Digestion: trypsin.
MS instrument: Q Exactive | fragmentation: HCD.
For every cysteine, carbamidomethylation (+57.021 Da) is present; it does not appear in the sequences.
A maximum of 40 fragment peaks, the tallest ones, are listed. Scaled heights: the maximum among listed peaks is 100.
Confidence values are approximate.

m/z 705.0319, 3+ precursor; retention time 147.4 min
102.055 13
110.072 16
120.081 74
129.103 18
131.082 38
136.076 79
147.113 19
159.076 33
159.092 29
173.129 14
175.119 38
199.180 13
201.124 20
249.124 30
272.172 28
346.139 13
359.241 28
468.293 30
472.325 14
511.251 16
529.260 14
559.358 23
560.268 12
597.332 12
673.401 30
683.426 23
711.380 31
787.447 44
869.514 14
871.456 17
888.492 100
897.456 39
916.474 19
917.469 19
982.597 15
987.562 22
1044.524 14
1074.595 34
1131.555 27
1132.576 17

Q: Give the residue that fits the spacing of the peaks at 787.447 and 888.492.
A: Here the gap is 101.045, a match for threonine (T) with its residue mass of 101.048.

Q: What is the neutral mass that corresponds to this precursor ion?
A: 2112.074 Da, the result of (m/z minus 1.00728) times 3.

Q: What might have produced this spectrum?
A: SASSTLLSEYSVTNNSIALR
Confidence: very high, 99%

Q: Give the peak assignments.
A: 102.055 is immonium E; 131.082 is a2; 136.076 is immonium Y; 159.076 is b2; 173.129 is internal-LS-CO; 175.119 is y1; 201.124 is internal-LS; 359.241 is y3; 472.325 is y4; 529.260 is b6-H2O; 559.358 is y5; 673.401 is y6; 787.447 is y7; 888.492 is y8; 987.562 is y9; 1074.595 is y10

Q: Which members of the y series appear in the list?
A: y1, y3, y4, y5, y6, y7, y8, y9 and y10.

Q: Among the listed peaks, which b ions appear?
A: b2.